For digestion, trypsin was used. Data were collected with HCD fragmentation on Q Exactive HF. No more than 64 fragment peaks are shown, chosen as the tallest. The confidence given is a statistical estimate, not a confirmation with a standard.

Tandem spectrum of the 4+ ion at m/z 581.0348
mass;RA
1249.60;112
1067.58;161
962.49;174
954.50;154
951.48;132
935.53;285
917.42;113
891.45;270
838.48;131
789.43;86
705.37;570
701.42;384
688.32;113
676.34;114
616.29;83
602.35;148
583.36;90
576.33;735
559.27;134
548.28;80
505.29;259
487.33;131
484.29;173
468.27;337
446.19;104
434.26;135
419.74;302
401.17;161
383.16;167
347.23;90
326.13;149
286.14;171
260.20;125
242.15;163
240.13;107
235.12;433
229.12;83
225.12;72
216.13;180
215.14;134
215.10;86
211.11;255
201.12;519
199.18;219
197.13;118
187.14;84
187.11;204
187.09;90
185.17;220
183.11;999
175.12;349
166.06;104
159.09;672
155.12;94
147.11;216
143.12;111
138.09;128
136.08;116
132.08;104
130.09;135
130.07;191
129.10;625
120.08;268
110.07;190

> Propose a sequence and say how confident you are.
* EVDGLDVSKEGTEAWEAAMKR (99%)

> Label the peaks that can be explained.
- immonium W, 159.09
- y1, 175.12
- a2, 201.12
- b2-H2O, 211.11
- b2, 229.12
- int DGL, 286.14
- b3-H2O, 326.13
- b4-H2O, 383.16
- b4, 401.17
- y3, 434.26
- y4, 505.29
- y5, 576.33
- y11-H2O++, 616.29
- y6, 705.37
- y7, 891.45
- y8, 962.49
- y11, 1249.60
Probable co-eluting peptide: SDKDLETQVIQLNEQVHSLK/4 at m/z 581.81, with y1 147.11, y2 260.20, y3 347.23, b4 446.19, y4 484.29, b5 559.27, y5 583.36, b6 688.32, b8 917.42, y8 954.50, y9 1067.58